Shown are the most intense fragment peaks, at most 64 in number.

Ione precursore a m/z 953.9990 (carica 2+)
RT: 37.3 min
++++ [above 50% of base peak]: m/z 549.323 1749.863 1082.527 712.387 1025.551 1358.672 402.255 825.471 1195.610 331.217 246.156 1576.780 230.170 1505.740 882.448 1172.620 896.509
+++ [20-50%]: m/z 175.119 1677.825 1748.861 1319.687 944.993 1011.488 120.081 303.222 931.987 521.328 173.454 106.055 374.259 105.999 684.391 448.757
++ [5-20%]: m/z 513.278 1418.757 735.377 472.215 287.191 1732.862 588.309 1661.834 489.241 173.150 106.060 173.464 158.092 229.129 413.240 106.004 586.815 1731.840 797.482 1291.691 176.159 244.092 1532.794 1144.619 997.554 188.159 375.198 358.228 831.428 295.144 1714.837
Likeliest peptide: [+229.1629]-TAFYLAEFFVNEAR (confidence 0.99)
PTMs: a TMT 6/10/11-plex tag on the N-terminus
Monoisotopic mass: 1905.9828 Da
Matched intensity: 78%
Bonds covered: 13 of 13
Source protein: Gamma-glutamyl hydrolase (GGH, Q92820)
Position in protein: 267-280
Observed mass: 1905.983 Da
Residues the ladder does not order: none
Fragment annotation:
175.119 y1
246.156 y2
375.198 y3
489.241 y4
588.309 y5
735.377 y6
882.448 y7
1011.488 y8
1082.527 y9
1195.610 y10
1358.672 y11
1505.740 y12
1576.780 y13
331.217 b1
402.255 b2
549.323 b3
712.387 b4
825.471 b5
896.509 b6
1025.551 b7
1172.620 b8
1319.687 b9
1418.757 b10
1532.794 b11
1661.834 b12
158.092 y1-NH3
229.129 y2-NH3
472.215 y4-NH3
303.222 a1
374.259 a2
521.328 a3
684.391 a4
997.554 a7
1144.619 a8
1291.691 a9
944.993 p-H2O++
244.092 internal NE
295.144 internal FF
120.081 imm. F
230.170 cleaved tag

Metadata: Species of origin: Homo sapiens. Proteolysis: trypsin. Run on Orbitrap Fusion, fragmented with HCD.